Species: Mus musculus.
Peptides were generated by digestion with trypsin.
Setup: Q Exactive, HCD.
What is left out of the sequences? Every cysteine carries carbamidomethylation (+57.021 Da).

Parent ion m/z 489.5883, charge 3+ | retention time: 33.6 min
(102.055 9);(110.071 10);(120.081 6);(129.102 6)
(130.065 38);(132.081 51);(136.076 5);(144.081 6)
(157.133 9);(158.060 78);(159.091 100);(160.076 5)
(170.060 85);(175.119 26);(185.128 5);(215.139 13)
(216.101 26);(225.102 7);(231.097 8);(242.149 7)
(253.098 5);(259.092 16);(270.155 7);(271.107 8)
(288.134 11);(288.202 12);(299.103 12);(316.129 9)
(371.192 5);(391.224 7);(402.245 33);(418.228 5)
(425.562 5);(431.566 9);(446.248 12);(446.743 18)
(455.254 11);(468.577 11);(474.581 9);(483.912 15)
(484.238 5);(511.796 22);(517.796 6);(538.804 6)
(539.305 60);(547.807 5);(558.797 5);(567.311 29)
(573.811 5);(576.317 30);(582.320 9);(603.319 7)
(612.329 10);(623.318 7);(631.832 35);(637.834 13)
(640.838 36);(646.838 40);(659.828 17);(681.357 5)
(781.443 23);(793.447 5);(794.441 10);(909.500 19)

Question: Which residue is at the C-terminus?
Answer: Arginine, i.e. R.

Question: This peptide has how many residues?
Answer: 10 residues in total.

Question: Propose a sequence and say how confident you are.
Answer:
  WEEIQK[+114.0429]HNLR | near certain, 99%

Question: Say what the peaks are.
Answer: 159.091: imm. W | 539.305: y4 | 640.838: y9^2 | 631.832: y9-18^2 | 402.245: y3 | 576.317: y8^2 | 567.311: y8-18^2 | 175.119: y1 | 781.443: y5 | 511.796: y7^2 | 909.500: y6 | 446.743: y6-17^2 | 259.092: int. EE | 483.912: p-17^3 | 288.202: y2 | 455.254: y6^2 | 288.134: a2 | 110.071: imm. H | 316.129: b2 | 102.055: imm. E | 231.097: int. EE-28 | 391.224: y5^2 | 270.155: y4^2 | 242.149: int. IQ | 371.192: int. EIQ

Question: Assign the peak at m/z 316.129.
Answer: The m/z 316.129 peak is b2, meaning the first 2 residues (WE), charge 1+.

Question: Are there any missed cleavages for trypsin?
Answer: There are none.

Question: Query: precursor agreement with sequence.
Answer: From the calculated m/z, 489.5881, an error of +0.3 ppm follows.

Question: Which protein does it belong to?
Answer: Acyl-CoA 6-desaturase (Fads2, Q9Z0R9), residues 23 to 32.